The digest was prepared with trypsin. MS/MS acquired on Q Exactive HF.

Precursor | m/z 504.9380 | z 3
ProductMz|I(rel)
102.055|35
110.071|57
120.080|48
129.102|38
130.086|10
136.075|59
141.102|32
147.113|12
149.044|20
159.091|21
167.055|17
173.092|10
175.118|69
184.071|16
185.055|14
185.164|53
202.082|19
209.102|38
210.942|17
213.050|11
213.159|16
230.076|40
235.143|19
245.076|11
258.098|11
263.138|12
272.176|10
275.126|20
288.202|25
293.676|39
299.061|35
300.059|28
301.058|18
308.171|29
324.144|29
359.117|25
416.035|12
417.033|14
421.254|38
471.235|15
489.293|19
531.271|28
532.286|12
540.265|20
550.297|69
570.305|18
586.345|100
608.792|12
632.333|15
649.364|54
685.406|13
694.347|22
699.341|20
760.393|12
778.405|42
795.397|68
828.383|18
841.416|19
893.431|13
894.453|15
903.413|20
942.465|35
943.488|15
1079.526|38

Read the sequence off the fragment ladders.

Since the precursor at m/z 504.9380 has charge 3+, its neutral mass is 1511.792 Da.

Start at 19.018 (water plus a proton) and follow the y series from the C-terminus:
y1 175.118: +156.100 = R
y3 489.293: +314.175 = a gap that could be K + W
y4 586.345: +97.052 = P
y5 685.406: +99.061 = V
y7 943.488: +258.082 = possibly E + E
The gap from the last y ion to the whole peptide (MH+) is 569.31, which corresponds to unidentified residues

b ladder from the N-terminus, baseline proton = 1.007:
b2 209.102: +208.095 = a gap that could be A + H
b3 308.171: +99.069 = V
b4 471.235: +163.064 = Y
b5 570.305: +99.070 = V
b6 699.341: +129.036 = E
b7 828.383: +129.042 = E

That gives (208.095 Da)VYVEEVP(314.175 Da)R; these steps do not settle the rest.

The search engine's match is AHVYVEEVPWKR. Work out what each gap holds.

208.095 = AH (calculated 208.096)
314.175 = WK (calculated 314.174)
Whole peptide: calculated 1511.788 Da, measured 1511.792.

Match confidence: 0.99
Identified fragments:
175.118 y1+
489.293 y3+
586.345 y4+
293.676 y4++
685.406 y5+
943.488 y7+
209.102 b2+
308.171 b3+
471.235 b4+
570.305 b5+
699.341 b6+
828.383 b7+
102.055 imm(E)
110.071 imm(H)
136.075 imm(Y)
159.091 imm(W)
Another precursor seems to contribute: NDEVEFVR, 2+, precursor 504.24. Ions: b2+ 230.076, b3+ 359.117, y3+ 421.254, y4+ 550.297, y5+ 649.364, y6+ 778.405, y7+ 893.431